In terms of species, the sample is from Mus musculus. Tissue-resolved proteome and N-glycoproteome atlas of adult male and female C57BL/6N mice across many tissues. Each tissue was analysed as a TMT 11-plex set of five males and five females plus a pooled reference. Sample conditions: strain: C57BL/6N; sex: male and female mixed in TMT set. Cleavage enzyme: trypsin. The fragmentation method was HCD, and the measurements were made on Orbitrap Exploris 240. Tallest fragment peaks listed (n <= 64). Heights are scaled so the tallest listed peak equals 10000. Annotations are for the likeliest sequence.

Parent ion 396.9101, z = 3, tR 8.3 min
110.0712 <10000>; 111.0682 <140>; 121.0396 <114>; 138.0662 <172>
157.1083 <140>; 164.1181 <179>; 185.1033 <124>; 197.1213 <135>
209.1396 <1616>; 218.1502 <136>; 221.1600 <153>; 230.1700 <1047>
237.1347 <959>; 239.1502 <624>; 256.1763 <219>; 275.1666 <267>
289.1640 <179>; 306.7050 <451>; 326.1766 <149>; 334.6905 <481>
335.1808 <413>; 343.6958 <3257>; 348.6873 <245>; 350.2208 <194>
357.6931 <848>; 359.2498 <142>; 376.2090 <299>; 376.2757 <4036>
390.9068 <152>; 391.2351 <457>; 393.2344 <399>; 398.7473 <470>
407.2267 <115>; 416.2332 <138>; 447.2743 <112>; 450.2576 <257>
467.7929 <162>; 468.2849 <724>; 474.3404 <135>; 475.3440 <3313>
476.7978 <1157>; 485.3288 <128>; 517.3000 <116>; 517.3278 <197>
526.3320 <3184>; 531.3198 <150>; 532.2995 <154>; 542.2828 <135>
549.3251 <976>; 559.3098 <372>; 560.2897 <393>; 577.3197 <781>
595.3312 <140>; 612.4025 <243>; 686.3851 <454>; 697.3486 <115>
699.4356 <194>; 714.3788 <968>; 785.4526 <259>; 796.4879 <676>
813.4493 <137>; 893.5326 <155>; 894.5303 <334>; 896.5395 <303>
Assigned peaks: 376.2757 is y1, 475.3440 is y2, 612.4025 is y3, 306.7050 is y3 2+, 699.4356 is y4, 350.2208 is y4 2+, 796.4879 is y5, 398.7473 is y5 2+, 476.7978 is y6 2+, 526.3320 is y7 2+, 237.1347 is b2, 393.2344 is b3, 197.1213 is b3 2+, 577.3197 is b5, 289.1640 is b5 2+, 714.3788 is b6, 357.6931 is b6 2+, 813.4493 is b7, 407.2267 is b7 2+, 359.2498 is y1-NH3, 467.7929 is y6-H2O 2+, 468.2849 is y6-NH3 2+, 517.3278 is y7-H2O 2+, 376.2090 is b3-NH3, 559.3098 is b5-H2O, 560.2897 is b5-NH3, 697.3486 is b6-NH3, 348.6873 is b6-H2O 2+, 209.1396 is a2, 549.3251 is a5, 686.3851 is a6, 785.4526 is a7, 390.9068 is parent-H2O 3+, 391.2351 is parent-NH3 3+, 256.1763 is int. VR, 110.0712 is immonium H, 230.1700 is whole tag
Putative peptide: HVRPSHVK[TMT6plex]
Confidence in the match: very high, 99%
Precursor mass error: -0.5 ppm
Matched intensity: 81%
Bond coverage: 7 of 7
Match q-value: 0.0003
From protein: Pyrethroid hydrolase Ces2a (Ces2a, Q8QZR3)
Protein positions: 446-453
Precursor neutral mass: 1187.708 Da
Residues whose order the peaks leave open: none